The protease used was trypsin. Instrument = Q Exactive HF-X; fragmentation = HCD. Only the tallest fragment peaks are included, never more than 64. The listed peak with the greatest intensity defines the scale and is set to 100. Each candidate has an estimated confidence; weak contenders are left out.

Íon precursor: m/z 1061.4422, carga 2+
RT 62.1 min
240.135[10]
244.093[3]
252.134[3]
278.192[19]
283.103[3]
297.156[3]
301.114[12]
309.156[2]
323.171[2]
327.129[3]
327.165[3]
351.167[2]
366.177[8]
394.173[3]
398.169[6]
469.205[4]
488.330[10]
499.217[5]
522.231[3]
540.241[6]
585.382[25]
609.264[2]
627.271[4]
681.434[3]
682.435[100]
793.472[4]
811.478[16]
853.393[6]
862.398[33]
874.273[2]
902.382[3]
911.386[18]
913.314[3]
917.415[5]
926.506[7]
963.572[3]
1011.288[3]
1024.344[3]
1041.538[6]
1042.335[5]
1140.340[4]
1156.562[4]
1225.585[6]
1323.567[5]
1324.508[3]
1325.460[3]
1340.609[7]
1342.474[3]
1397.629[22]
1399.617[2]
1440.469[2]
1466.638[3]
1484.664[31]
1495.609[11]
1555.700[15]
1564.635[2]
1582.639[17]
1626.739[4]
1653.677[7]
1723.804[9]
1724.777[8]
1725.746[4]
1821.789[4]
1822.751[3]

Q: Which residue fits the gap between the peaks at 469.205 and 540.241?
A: It works out to 71.036, which fits alanine (A) (residue mass 71.037).

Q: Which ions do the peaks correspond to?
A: 278.192 (y2+); 488.330 (y4+); 585.382 (y5+); 682.435 (y6+); 811.478 (y7+); 926.506 (y8+); 1041.538 (y9+); 1156.562 (y10+); 1323.567 (y11+); 1495.609 (y13+); 1582.639 (y14+); 1653.677 (y15+); 911.386 (y17++); 301.114 (b3+); 398.169 (b4+); 469.205 (b5+); 540.241 (b6+); 627.271 (b7+); 793.472 (y7-H2O+); 1225.585 (y11-H3PO4+); 1340.609 (y12-H3PO4+); 1397.629 (y13-H3PO4+); 1484.664 (y14-H3PO4+); 1564.635 (y14-H2O+); 1555.700 (y15-H3PO4+); 1626.739 (y16-H3PO4+); 1723.804 (y17-H3PO4+); 862.398 (y17-H3PO4++); 902.382 (y17-H2O++); 283.103 (b3-H2O+); 522.231 (b6-H2O+); 609.264 (b7-H2O+); 1342.474 (b14-H3PO4+); 240.135 (int PAA); 244.093 (int DQ); 297.156 (int QPA); 327.165 (int PAAS); 499.217 (int PAASGD)

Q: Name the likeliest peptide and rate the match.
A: GDQPAASGDS[Phospho]DDDEPPPLPR[Label:13C(6)]
Conf.: 99%

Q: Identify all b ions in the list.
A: b3, b4, b5, b6 and b7.

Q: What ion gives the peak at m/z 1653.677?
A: m/z 1653.677 is assigned as y15+, that is, the last 15 residues (ASGDSDDDEPPPLPR), charge 1+.